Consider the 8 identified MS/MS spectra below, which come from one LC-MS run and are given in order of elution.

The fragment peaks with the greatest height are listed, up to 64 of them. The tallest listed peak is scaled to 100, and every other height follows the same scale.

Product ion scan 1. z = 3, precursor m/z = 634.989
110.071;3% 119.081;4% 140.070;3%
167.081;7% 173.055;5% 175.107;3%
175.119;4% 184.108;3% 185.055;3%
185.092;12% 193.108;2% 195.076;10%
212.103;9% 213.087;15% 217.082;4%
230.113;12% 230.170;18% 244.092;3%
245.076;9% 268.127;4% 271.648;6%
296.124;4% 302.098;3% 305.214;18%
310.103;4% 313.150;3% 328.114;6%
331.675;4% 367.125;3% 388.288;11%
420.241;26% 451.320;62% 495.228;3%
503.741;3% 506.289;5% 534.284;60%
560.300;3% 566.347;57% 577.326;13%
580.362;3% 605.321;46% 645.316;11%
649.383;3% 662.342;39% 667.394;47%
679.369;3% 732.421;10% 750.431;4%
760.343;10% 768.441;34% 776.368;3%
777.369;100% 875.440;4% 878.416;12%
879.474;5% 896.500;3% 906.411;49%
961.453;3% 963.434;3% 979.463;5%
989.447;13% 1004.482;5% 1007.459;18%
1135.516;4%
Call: (+304.21)-DNAGDETQTTDK(+304.21), 99%
Modifications: a TMTpro tag on the N-terminus and a TMTpro tag on K12 | Formula: C65[13C]14H129N17[15N]4O32 | Calculated mass: 1901.9464 Da | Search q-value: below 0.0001
Peak annotations: 173.055 int. GD; 212.103 int. TQ-H2O; 217.082 int. TD; 230.113 int. TQ; 244.092 int. AGD; 245.076 int. DE; 302.098 int. GDE; 305.214 intact tag; 420.241 b1+; 451.320 y1+; 506.289 a2+; 534.284 b2+; 566.347 y2+; 577.326 a3+; 605.321 b3+; 645.316 b4-NH3+; 649.383 y3-H2O+; 662.342 b4+; 667.394 y3+; 750.431 y4-H2O+; 760.343 b5-NH3+; 768.441 y4+; 777.369 b5+; 878.416 a6+; 879.474 y5-NH3+; 896.500 y5+; 906.411 b6+; 979.463 a7+; 989.447 b7-H2O+; 1007.459 b7+; 1135.516 b8+

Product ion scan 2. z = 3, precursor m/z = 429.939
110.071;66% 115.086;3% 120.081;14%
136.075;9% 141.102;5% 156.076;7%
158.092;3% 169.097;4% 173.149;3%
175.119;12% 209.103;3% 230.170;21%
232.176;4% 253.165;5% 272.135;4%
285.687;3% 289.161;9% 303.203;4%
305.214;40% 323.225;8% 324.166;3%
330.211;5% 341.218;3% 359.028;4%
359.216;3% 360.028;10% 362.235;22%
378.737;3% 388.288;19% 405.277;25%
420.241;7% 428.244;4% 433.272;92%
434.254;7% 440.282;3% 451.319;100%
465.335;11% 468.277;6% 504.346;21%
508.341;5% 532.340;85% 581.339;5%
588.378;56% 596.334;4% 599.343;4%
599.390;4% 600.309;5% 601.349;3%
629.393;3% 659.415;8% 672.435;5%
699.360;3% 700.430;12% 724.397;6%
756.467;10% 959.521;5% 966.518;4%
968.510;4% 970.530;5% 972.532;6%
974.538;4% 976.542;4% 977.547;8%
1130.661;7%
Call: (+304.21)-GAVPAHK(+304.21), 99%
Modifications: a TMTpro tag on the N-terminus and a TMTpro tag on K7 | Formula: C46[13C]14H100N12[15N]4O14 | Calculated mass: 1286.7956 Da | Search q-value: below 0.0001
Peak annotations: 110.071 imm(H); 141.102 int. PA-CO; 169.097 int. PA; 209.103 int. AH; 305.214 intact tag; 330.211 y3++; 362.235 b1+; 378.737 y4++; 405.277 a2+; 433.272 b2+; 451.319 y1+; 504.346 a3+; 532.340 b3+; 588.378 y2+; 629.393 b4+; 659.415 y3+; 672.435 a5+; 700.430 b5+; 756.467 y4+

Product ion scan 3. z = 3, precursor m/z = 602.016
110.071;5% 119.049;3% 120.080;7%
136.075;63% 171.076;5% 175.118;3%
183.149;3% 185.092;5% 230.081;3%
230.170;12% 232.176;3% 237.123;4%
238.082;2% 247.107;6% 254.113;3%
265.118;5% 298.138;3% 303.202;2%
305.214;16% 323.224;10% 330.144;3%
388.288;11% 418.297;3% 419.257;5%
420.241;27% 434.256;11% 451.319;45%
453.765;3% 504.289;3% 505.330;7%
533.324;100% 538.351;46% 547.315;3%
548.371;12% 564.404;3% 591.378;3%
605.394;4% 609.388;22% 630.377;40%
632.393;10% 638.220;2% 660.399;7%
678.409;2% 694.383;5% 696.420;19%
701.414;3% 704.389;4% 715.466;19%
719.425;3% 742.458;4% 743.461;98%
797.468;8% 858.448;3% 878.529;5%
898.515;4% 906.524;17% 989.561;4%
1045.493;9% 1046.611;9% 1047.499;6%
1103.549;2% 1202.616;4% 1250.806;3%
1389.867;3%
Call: (+304.21)-DLPIYTTSASK(+304.21), 99%
Modifications: a TMTpro tag on the N-terminus and a TMTpro tag on K11 | Formula: C69[13C]14H136N14[15N]4O25 | Calculated mass: 1803.0275 Da | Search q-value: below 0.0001
Peak annotations: 136.075 imm(Y); 237.123 int. YT-CO; 247.107 int. YT-H2O; 265.118 int. YT; 305.214 intact tag; 420.241 b1+; 451.319 y1+; 505.330 a2+; 533.324 b2+; 538.351 y2+; 591.378 y3-H2O+; 609.388 y3+; 630.377 b3+; 678.409 y4-H2O+; 696.420 y4+; 715.466 a4+; 743.461 b4+; 797.468 y5+; 878.529 a5+; 898.515 y6+; 906.524 b5+; 989.561 b6-H2O+

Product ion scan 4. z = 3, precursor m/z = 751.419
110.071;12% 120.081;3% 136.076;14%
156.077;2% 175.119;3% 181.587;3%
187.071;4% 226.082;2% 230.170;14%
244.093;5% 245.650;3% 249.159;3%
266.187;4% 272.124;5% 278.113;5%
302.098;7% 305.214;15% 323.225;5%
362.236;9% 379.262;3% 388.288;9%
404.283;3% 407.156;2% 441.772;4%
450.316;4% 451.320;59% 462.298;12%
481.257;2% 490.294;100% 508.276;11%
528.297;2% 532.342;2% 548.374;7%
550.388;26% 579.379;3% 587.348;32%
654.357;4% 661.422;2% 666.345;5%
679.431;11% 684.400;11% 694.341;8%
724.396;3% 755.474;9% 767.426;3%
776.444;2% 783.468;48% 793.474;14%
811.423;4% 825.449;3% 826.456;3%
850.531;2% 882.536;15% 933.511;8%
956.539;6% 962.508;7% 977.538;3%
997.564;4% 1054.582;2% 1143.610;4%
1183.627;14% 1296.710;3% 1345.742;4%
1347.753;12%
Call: (+304.21)-GQPPVVDGELYNEVK(+304.21), 99%
Modifications: a TMTpro tag on the N-terminus and a TMTpro tag on K15 | Formula: C89[13C]14H164N20[15N]4O31 | Calculated mass: 2251.2345 Da | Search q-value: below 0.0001
Peak annotations: 136.076 imm(Y); 187.071 int. GE; 226.082 int. NE-H2O; 244.093 int. NE; 272.124 int. VDG; 278.113 int. YN; 302.098 int. DGE; 305.214 intact tag; 362.236 b1+; 407.156 int. YNE; 451.320 y1+; 462.298 a2+; 490.294 b2+; 508.276 int. PPVVD; 550.388 y2+; 587.348 b3+; 661.422 y3-H2O+; 679.431 y3+; 684.400 b4+; 755.474 a5+; 776.444 y4-NH3+; 783.468 b5+; 793.474 y4+; 882.536 b6+; 956.539 y5+; 997.564 b7+; 1054.582 b8+; 1183.627 b9+; 1296.710 b10+

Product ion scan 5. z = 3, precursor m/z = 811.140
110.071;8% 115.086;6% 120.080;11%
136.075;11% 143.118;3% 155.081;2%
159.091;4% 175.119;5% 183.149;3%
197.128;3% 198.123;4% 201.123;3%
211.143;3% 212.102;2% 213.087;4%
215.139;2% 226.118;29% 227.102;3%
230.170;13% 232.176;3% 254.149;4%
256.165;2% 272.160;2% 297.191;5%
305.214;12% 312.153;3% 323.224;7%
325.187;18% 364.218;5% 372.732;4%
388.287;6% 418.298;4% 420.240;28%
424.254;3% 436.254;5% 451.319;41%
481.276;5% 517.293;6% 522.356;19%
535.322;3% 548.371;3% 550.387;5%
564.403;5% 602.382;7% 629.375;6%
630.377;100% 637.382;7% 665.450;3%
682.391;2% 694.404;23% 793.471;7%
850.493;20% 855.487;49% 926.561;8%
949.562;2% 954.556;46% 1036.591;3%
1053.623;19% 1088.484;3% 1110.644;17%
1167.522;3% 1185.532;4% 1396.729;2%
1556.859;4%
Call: (+304.21)-DPLPQVVGLTASVGVGDAK(+304.21), 99%
Modifications: a TMTpro tag on the N-terminus and a TMTpro tag on K19 | Formula: C96[13C]14H185N23[15N]4O33 | Calculated mass: 2430.3979 Da | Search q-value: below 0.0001
Peak annotations: 183.149 int. PL-CO; 197.128 int. LT-H2O; 198.123 int. PQ-CO; 211.143 int. PL; 215.139 int. LT; 226.118 int. PQ; 254.149 int. GLT-H2O; 256.165 int. VVG; 272.160 int. GLT; 305.214 intact tag; 325.187 int. PQV; 420.240 b1+; 424.254 int. PQVV; 436.254 int. PLPQ; 451.319 y1+; 481.276 int. PQVVG; 517.293 b2+; 522.356 y2+; 535.322 int. PLPQV; 602.382 a3+; 630.377 b3+; 637.382 y3+; 694.404 y4+; 793.471 y5+; 850.493 y6+; 855.487 b5+; 926.561 a6+; 949.562 y7+; 954.556 b6+; 1036.591 y8+; 1053.623 b7+; 1110.644 b8+

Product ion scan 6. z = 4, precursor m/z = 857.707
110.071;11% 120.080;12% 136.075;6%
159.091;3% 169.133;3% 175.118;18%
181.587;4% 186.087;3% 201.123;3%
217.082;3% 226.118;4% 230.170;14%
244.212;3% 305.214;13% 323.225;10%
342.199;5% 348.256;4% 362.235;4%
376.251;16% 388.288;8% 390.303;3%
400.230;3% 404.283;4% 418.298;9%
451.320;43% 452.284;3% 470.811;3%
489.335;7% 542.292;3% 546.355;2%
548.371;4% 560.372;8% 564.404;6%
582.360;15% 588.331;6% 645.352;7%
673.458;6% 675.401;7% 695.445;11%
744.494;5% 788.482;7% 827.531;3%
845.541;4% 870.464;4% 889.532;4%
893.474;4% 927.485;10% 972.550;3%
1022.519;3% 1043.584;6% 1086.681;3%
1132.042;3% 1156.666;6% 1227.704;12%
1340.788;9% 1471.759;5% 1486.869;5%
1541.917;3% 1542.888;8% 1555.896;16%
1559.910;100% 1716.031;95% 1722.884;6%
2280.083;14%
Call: (+304.21)-LQELTGSEGQVFM(+15.99)ENVTQLLQSSHK(+304.21), 90%
Modifications: a TMTpro tag on the N-terminus, oxidation on M13 and a TMTpro tag on K25 | Formula: C136[13C]14H245N35[15N]4O49S | Calculated mass: 3426.7950 Da | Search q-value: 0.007
Peak annotations: 110.071 imm(H); 120.080 imm(F); 305.214 intact tag; 390.303 a1+; 418.298 b1+; 451.320 y1+; 546.355 b2+; 675.401 b3+; 788.482 b4+; 889.532 b5+; 1227.704 y8-NH3+; 1722.884 b13-H2O+

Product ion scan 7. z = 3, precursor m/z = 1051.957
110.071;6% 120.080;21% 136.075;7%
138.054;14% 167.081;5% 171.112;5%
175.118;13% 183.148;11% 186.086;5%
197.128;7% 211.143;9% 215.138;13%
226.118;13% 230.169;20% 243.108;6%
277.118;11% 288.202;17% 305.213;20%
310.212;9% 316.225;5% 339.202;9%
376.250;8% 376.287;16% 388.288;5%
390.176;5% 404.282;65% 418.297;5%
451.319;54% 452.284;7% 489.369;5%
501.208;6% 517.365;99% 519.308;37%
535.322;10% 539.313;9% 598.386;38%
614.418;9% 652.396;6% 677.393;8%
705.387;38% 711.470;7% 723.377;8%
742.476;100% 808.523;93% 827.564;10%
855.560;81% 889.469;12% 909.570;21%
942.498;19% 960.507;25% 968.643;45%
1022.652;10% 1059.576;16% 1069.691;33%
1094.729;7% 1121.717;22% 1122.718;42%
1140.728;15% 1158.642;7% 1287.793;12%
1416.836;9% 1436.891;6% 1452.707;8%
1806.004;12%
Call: (+304.21)-VLPQLLTAFEFGNAGAVVLTPLFK(+304.21), 99%
Modifications: a TMTpro tag on the N-terminus and a TMTpro tag on K24 | Formula: C139[13C]14H243N29[15N]4O37 | Calculated mass: 3152.8499 Da | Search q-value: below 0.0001
Peak annotations: 120.080 imm(F); 171.112 int. AV; 183.148 int. LP-CO; 186.086 int. NA; 197.128 int. LT-H2O; 211.143 int. LP; 215.138 int. LT; 226.118 int. PQ; 243.108 int. GNA; 277.118 int. FE; 305.213 intact tag; 339.202 int. LPQ; 376.287 a1+; 390.176 int. FGNA; 404.282 b1+; 451.319 y1+; 452.284 int. LPQL; 489.369 a2+; 517.365 b2+; 598.386 y2+; 614.418 b3+; 711.470 y3+; 742.476 b4+; 808.523 y4+; 827.564 a5+; 855.560 b5+; 909.570 y5+; 968.643 b6+; 1022.652 y6+; 1069.691 b7+; 1121.717 y7+; 1122.718 b8-H2O+; 1140.728 b8+; 1287.793 b9+; 1416.836 b10+; 1806.004 b14+

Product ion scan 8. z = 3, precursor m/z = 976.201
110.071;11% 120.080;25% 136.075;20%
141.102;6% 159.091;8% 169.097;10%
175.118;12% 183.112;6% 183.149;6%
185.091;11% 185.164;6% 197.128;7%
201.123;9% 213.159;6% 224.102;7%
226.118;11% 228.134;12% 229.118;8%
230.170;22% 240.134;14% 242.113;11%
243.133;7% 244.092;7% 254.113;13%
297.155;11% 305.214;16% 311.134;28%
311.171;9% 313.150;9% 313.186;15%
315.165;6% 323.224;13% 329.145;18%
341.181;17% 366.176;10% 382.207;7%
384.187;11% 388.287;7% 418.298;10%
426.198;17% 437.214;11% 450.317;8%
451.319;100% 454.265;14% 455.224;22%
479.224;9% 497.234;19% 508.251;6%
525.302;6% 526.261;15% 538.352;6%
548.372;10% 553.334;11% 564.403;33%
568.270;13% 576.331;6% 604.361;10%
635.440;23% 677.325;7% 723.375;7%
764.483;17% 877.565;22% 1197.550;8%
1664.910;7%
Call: (+42.01)-AASGPAAAAPSGVLVTC(+57.02)GLEQVLEALK(+304.21), 90%
Modifications: acetylation on the N-terminus, carbamidomethylation on C17 and a TMTpro tag on K27 | Formula: C122[13C]7H217N31[15N]2O41S | Calculated mass: 2925.5806 Da | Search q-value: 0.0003
Peak annotations: 185.091 b2+; 224.102 int. SGP-H2O; 226.118 int. GPA; 240.134 int. PAA; 242.113 int. SGP; 254.113 b3-H2O+; 297.155 int. GPAA; 305.214 intact tag; 311.134 b4-H2O+; 311.171 int. PAAA; 313.150 int. ASGP; 329.145 b4+; 341.181 int. PSGV; 382.207 int. PAAAA; 426.198 b5+; 451.319 y1+; 454.265 int. PSGVL; 479.224 b6-H2O+; 497.234 b6+; 553.334 int. PSGVLV; 564.403 y2+; 568.270 b7+; 635.440 y3+; 764.483 y4+; 877.565 y5+; 1664.910 y12+

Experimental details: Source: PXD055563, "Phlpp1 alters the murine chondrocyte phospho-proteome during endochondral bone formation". The sample comes from Mus musculus. Conditions of this sample: material: chondrocytes; extract: total protein (unenriched); fraction: 09. Digestion protease: trypsin. Which instrument? Orbitrap Fusion Lumos.